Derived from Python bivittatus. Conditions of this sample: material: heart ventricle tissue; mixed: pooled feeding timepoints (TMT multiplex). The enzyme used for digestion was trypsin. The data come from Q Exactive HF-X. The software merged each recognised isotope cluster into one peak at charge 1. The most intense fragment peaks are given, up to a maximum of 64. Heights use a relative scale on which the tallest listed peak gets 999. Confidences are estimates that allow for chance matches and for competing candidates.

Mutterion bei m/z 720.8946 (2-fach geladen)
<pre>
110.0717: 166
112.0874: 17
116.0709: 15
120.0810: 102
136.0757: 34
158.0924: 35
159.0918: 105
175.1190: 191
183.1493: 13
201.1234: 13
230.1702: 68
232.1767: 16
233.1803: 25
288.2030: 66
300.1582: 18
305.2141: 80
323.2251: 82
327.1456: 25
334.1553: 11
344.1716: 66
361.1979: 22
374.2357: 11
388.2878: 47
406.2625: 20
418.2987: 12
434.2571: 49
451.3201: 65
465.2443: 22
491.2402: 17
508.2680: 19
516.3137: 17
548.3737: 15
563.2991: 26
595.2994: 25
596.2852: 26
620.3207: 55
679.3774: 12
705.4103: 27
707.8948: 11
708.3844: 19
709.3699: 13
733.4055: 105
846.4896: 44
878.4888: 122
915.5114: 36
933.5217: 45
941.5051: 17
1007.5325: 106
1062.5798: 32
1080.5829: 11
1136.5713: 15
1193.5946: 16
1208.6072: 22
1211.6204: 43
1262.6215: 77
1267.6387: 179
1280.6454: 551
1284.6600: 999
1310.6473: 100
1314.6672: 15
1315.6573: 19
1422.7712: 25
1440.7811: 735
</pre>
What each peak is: 175.1190 y1; 361.1979 y2; 508.2680 y3; 595.2994 y4; 708.3844 y5; 878.4888 y7; 1007.5325 y8; 434.2571 b1; 563.2991 b2; 620.3207 b3; 733.4055 b4; 846.4896 b5; 933.5217 b6; 1080.5829 b7; 158.0924 y1-NH3; 344.1716 y2-NH3; 491.2402 y3-NH3; 915.5114 b6-H2O; 1062.5798 b7-H2O; 406.2625 a1; 705.4103 a4; 1440.7811 prec; 300.1582 Q[+0.9840]GI internal; 112.0874 imm R-NH3; 120.0810 imm F; 159.0918 imm W; 305.2141 cleaved tag
Assignment: [+304.2071]-EQ[+0.9840]GIISFWR (prob. 0.50); or [+304.2071]-EQ[+0.9840]GILSFWR (prob. 0.50)
I/L variants: identical fragment masses.
Precursor neutral mass: 1439.775 Da